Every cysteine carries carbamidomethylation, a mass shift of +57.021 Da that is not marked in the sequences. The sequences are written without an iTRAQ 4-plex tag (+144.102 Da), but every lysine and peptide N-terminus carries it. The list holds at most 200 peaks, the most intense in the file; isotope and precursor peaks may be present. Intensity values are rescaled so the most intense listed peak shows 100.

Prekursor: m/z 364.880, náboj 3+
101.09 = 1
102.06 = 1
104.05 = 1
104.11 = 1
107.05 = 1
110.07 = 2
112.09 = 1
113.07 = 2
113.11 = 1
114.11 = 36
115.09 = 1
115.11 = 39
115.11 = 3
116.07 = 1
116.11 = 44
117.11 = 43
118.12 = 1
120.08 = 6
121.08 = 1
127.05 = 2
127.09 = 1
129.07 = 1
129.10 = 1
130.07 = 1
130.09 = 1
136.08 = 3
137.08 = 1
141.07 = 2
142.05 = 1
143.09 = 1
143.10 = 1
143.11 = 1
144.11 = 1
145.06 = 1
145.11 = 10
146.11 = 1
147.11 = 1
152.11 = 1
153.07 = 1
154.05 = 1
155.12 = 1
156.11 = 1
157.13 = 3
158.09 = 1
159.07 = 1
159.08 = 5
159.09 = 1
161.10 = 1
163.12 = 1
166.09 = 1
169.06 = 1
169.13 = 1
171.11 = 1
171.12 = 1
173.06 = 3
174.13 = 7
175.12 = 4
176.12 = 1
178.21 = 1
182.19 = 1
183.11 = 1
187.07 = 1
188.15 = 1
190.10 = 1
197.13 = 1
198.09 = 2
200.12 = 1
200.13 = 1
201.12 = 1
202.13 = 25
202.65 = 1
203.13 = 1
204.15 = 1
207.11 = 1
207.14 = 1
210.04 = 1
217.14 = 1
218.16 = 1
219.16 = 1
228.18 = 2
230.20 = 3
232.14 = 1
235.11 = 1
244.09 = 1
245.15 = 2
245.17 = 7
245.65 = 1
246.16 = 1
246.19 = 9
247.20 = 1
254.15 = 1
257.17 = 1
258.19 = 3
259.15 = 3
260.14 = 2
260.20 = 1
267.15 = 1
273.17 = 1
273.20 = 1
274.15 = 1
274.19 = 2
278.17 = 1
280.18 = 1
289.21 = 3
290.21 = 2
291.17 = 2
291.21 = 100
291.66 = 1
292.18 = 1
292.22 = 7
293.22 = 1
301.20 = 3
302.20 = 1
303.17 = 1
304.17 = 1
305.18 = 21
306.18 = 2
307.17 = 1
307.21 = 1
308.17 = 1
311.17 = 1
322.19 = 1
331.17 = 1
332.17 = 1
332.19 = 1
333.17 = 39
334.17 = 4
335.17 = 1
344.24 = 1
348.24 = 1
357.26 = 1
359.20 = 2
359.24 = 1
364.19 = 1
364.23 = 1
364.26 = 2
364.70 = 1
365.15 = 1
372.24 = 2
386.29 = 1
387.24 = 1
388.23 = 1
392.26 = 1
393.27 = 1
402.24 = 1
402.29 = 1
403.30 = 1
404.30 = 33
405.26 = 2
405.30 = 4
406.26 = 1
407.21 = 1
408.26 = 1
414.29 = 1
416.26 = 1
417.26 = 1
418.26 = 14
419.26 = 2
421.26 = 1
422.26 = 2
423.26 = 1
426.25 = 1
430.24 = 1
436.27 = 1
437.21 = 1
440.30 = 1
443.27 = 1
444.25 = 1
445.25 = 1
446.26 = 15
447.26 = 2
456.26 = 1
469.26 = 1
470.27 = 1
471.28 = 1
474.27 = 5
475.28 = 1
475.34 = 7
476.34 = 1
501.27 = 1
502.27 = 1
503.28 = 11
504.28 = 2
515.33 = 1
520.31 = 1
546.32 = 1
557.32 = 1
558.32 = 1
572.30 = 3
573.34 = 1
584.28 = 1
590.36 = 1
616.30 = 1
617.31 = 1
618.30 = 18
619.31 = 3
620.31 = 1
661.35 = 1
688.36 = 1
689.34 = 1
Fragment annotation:
mz,ion
291.21,y1 +K
404.30,y2 +I
202.65,y2++
475.34,y3 +A
590.36,y4 +N[+0.9840]
202.13,b1 +G
333.17,b2 +M
446.26,b3 +L
503.28,b4 +G
618.30,b5 +N[+0.9840]
689.34,b6 +A
273.20,y1-H2O
274.19,y1-NH3
386.29,y2-H2O
573.34,y4-NH3
174.13,a1
305.18,a2
418.26,a3
661.35,a6
359.20,precursor-NH3+++
145.06,int GN[+0.9840]-CO
159.08,int N[+0.9840]A-CO
171.11,int LG
173.06,int GN[+0.9840]
187.07,int N[+0.9840]A
244.09,int GN[+0.9840]A
104.05,imm M
145.11,intact tag
114.11,tag reporter
115.11,tag reporter
115.11,tag reporter
116.11,tag reporter
117.11,tag reporter
118.12,tag reporter iso1
146.11,intact tag iso1
203.13,b1 iso1
292.22,y1 iso1
293.22,y1 iso2
306.18,a2 iso1
334.17,b2 iso1
405.30,y2 iso1
419.26,a3 iso1
447.26,b3 iso1
476.34,y3 iso1
504.28,b4 iso1
619.31,b5 iso1
620.31,b5 iso2
Candidates:
1. GMLGN[+0.9840]AIK	99%
Modifications: deamidation on N5
Intensity explained: 76%
Order not fixed by the main ion series: none

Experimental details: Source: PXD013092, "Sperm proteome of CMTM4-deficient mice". Biological source: Mus musculus. Conditions of this sample: material: sperm; itraq mix: Cmtm4 knockout and wild type. Peptides were produced with trypsin as the protease. The mass spectrometer used for acquisition was Q Exactive.